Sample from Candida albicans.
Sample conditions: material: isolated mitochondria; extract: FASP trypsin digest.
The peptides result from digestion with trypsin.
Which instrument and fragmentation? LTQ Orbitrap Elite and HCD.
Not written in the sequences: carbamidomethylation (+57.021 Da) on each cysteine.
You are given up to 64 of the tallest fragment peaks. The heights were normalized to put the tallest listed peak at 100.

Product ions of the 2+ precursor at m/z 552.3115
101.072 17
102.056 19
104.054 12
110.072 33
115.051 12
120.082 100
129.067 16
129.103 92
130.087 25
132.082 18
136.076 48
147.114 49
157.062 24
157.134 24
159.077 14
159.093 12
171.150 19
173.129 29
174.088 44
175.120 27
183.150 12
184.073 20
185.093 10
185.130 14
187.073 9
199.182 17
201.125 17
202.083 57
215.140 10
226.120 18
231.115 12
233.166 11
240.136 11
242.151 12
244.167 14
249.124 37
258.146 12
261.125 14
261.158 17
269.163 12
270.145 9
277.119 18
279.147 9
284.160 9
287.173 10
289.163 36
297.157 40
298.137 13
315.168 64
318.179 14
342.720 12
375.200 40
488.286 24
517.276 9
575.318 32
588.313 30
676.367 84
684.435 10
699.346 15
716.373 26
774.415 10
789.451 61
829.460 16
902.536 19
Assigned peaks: y_1 (147.114), y_2 (261.158), y_3 (318.179), y_4 (375.200), y_5 (488.286), y_6 (575.318), y_7 (676.367), y_8 (789.451), y_9 (902.536), b_2 (202.083), b_3 (315.168), y_1-H2O (129.103), y_1-NH3 (130.087), b_2-H2O (184.073), b_3-H2O (297.157), a_2 (174.088), a_3 (287.173), int(SLG-H2O) (240.136), int(SLG) (258.146)
Peptide candidates: {"NSLITSLGGNK": "confident, 99%"}
Mods: none; Formula: C46H82N14O17; Error: +9.2 ppm; Bonds covered: 9 of 10; Protein match: ADF-H domain-containing protein (CAALFM_C206770WA, A0A1D8PHR2); Taxon: Candida albicans; Order not shown by the fragments: N1-S2